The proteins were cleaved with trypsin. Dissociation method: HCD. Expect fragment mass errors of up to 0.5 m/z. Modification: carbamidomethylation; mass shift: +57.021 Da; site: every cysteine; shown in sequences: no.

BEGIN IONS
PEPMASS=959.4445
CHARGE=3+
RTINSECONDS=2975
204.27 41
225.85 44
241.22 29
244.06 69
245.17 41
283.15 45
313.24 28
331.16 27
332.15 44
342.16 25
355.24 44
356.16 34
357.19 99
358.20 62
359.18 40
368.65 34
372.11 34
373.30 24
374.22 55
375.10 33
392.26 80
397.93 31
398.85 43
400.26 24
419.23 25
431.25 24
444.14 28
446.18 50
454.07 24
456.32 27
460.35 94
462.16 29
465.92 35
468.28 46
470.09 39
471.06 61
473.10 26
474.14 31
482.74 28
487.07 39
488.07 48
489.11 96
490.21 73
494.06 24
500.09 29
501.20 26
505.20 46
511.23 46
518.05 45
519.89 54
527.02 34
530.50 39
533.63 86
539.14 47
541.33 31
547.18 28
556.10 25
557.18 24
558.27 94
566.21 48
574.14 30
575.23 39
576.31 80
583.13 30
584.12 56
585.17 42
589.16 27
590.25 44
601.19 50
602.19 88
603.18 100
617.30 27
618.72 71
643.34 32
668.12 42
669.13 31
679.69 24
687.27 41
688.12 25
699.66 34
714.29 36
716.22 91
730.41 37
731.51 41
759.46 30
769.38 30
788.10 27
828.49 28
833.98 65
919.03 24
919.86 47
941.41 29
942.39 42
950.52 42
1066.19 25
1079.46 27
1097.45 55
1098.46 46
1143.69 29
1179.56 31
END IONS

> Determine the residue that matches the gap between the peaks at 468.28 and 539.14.
Gap of 70.86 observed, consistent with residue mass 71.04 for alanine (A).

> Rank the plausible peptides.
MAQHAENHFIGVNCGIMDQFAIGMGK
Estimated probability: 99%

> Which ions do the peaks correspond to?
204.27  y2
313.24  b3-H2O
331.16  b3
374.22  y4-H2O
392.26  y4
460.35  b8 2+
468.28  b4
505.20  y5
539.14  b5
576.31  y6
714.29  y13 2+
833.98  b15 2+
1079.46  y10-H2O
1097.45  y10
1098.46  y10 M+1
1179.56  b10

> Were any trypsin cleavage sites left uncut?
No, none.